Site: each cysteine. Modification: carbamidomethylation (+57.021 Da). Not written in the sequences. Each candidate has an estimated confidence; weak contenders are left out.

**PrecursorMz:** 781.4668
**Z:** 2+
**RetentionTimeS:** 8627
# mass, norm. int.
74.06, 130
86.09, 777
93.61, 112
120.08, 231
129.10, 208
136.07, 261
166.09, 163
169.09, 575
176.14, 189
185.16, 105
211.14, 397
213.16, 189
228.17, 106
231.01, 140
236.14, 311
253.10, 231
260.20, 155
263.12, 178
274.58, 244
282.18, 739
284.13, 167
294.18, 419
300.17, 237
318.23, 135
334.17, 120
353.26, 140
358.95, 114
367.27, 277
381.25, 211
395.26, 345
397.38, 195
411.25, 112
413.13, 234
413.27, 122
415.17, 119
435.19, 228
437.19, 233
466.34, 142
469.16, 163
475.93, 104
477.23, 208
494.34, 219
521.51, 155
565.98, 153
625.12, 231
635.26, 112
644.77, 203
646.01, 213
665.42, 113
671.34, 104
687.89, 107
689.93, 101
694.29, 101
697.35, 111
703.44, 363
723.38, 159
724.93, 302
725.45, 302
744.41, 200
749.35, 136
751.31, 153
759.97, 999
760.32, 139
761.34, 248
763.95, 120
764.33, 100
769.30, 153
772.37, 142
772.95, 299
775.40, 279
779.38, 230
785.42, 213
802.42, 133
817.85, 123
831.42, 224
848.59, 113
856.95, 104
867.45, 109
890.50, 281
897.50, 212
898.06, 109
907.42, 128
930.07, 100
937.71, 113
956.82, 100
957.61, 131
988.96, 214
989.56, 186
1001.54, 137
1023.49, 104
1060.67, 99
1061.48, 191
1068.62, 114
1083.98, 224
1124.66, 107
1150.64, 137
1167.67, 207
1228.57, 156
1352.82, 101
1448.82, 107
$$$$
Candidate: IPAIVK[Carbamyl]ILTEFFK - highly likely
Modified residues: carbamylation on K6 | Intensity explained: 27% | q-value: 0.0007 | From protein: Heat shock 70 kDa protein 15 (L484_026175, W9R6E1) | Residues: 344-356 | Neutral mass: 1560.919 Da
Fragment annotation: 74.06: T immonium, 86.09: L/I immonium, 120.08: F immonium, 129.10: y1-18, 211.14: b2, 282.18: b3, 294.18: y2, 381.25: b7-17^2+, 395.26: b4, 466.34: a5, 494.34: b5, 665.42: b6, 671.34: y5, 724.93: y12^2+, 772.95: prec-17^2+, 897.50: y7, 1068.62: y8, 1150.64: y9-17, 1167.67: y9, 1448.82: y12

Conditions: This one is from Morus alba. Experimental condition: material: suspension culture cells; extract: total protein, phenol extraction, tryptic digest. Digestion protease: trypsin. Instrument: 6550 iFunnel Q-TOF LC/MS, CID.